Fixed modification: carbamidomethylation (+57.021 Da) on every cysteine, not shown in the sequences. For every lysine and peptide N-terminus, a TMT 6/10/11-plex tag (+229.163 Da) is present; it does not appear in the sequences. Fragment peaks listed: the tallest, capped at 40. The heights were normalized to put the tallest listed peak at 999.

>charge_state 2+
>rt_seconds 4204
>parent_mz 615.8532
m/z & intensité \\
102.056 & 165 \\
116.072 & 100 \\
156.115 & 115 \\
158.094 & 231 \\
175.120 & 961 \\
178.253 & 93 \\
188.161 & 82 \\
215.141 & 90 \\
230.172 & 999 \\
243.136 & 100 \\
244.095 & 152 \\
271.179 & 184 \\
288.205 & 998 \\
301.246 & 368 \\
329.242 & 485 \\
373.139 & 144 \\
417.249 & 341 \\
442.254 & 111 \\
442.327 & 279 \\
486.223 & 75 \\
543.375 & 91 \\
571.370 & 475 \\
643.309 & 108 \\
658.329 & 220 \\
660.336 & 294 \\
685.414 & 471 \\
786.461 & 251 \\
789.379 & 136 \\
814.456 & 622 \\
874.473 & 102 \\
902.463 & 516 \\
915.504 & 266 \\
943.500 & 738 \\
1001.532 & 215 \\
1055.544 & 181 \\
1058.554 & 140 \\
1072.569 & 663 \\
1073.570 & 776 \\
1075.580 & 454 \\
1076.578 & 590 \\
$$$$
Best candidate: VLENEEIR, 99%
Mods: only the fixed ones
Calculated mass: 1229.6819 Da
Precursor mass error: +8.1 ppm
Matched intensity: 71%
Bond coverage: 7 of 7
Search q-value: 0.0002
Species: Desulfitobacterium hafniense
Neutral mass: 1229.692 Da
Order not shown by the fragments: none
Interpreted peaks: 102.06: E immonium, 158.09: y1-NH3, 175.12: y1, 215.14: int. LE-CO, 230.17: cleaved tag, 243.14: int. LE, 244.10: int. EN, 271.18: y2-NH3, 288.21: y2, 301.25: a1, 329.24: b1, 373.14: int. ENE, 417.25: y3, 442.33: b2, 486.22: int. LENE, 543.38: a3, 571.37: b3, 643.31: y5-NH3, 660.34: y5, 685.41: b4, 786.46: a5, 789.38: y6, 814.46: b5, 902.46: y7, 915.50: a6, 943.50: b6

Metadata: The sample was sourced from Desulfitobacterium hafniense DCB-2. Digested with trypsin. Data were collected with HCD fragmentation on Orbitrap Fusion Lumos.